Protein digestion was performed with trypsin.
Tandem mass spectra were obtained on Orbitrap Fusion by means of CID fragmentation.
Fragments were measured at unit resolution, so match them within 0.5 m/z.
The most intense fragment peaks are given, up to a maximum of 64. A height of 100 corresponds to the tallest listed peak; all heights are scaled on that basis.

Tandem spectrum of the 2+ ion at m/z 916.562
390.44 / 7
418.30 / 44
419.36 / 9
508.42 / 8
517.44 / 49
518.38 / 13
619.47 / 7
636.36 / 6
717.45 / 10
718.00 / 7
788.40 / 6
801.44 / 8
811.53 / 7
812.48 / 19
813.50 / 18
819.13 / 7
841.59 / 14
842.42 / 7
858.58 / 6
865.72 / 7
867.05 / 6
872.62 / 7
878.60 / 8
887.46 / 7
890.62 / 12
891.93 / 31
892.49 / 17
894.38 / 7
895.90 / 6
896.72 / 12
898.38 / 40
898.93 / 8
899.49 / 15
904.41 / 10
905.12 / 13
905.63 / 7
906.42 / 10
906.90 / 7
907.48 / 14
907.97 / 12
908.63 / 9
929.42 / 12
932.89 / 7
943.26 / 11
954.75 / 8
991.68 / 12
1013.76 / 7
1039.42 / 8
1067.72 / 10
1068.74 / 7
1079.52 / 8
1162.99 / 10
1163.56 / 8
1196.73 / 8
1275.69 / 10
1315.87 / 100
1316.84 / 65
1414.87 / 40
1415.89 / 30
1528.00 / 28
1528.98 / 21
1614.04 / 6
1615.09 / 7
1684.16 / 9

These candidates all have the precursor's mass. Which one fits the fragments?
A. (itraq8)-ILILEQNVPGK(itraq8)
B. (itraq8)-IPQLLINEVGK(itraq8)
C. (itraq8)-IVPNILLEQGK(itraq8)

(itraq8)-IVPNILLEQGK(itraq8), candidate C.

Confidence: 98%
Peak assignments:
- y2 +GK(itraq8), 508.42
- y3 +Q, 636.36
- y5 +LE, 878.60
- y6 +L, 991.68
- y9 +PNI, 1315.87
- y10 +V, 1414.87
- b1 +(itraq8)-I, 418.30
- b2 +V, 517.44
- b5 +PNI, 841.59
- b6 +L, 954.75
- b7 +L, 1067.72
- b8 +E, 1196.73
- y3-17, 619.47
- a1, 390.44
- parent-18^2+, 907.48
- b1 M+1, 419.36
- b2 M+1, 518.38
- b5 M+1, 842.42
- b7 M+1, 1068.74
- y9 M+1, 1316.84
- y10 M+1, 1415.89